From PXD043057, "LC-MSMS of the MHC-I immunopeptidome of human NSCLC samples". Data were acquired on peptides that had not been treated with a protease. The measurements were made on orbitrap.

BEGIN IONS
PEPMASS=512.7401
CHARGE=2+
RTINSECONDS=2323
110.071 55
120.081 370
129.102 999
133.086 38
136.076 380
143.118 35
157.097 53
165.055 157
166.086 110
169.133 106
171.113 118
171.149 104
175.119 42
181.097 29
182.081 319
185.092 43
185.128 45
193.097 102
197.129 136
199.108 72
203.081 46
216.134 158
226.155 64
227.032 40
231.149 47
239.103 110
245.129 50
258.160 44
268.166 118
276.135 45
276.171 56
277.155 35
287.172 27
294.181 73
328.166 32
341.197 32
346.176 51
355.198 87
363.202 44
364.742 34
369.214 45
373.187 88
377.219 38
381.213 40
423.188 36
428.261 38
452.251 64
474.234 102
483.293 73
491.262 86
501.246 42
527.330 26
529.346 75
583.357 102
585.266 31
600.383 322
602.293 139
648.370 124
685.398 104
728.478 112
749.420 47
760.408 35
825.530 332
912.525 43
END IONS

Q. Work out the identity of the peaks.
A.
182.081 → y1 +Y
239.103 → y2 +G
423.188 → y4 +PS
199.108 → b2 +TP
346.176 → b3 +F
474.234 → b4 +Q
602.293 → b5 +Q
181.097 → b2-H2O
328.166 → b3-H2O
585.266 → b5-NH3
171.113 → a2
373.187 → internal-PFQ
501.246 → internal-PFQQ
120.081 → immonium F
136.076 → immonium Y

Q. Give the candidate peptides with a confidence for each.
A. TPFQQPSGY
ID confidence: 99%
Other contenders: none
Another precursor seems to contribute: VVPKAAIVAR, charge 2, m/z 512.34; its peaks: y1 175.119, y5 529.346, y6 600.383, y7 728.478, y8 825.530